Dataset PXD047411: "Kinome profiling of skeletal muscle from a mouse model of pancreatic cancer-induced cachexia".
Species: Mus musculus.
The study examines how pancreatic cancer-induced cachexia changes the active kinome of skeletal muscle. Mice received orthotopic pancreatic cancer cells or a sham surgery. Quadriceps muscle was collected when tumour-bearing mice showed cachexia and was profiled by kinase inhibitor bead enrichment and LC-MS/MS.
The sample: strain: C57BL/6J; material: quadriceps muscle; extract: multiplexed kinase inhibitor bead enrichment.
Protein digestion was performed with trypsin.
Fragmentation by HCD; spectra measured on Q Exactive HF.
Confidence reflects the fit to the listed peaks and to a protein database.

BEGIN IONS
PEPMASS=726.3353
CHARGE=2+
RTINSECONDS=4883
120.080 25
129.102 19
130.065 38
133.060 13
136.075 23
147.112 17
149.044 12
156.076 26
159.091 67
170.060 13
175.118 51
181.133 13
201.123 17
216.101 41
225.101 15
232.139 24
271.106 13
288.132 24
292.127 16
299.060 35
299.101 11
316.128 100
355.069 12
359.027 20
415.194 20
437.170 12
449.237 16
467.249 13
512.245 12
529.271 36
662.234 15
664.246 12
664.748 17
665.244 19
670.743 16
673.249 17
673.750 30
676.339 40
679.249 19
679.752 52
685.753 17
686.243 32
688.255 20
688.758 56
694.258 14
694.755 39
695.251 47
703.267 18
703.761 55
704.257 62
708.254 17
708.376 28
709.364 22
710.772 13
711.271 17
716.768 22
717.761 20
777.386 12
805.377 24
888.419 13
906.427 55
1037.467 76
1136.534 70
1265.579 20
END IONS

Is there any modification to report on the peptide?
No modification to report.

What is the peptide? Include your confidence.
WEVMTEFPQER
Est. probability: 99%

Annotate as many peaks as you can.
- 120.08: imm(F)
- 159.09: imm(W)
- 175.12: y1+
- 288.13: a2+
- 316.13: b2+
- 415.19: b3+
- 512.25: y4-NH3+
- 529.27: y4+
- 676.34: y5+
- 805.38: y6+
- 888.42: y7-H2O+
- 906.43: y7+
- 1037.47: y8+
- 1136.53: y9+
- 1265.58: y10+

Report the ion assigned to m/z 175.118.
m/z 175.118 corresponds to y1+, i.e. the last residue (R), charge 1+.

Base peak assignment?
m/z 316.128 corresponds to b2+, i.e. the first 2 residues (WE), charge 1+.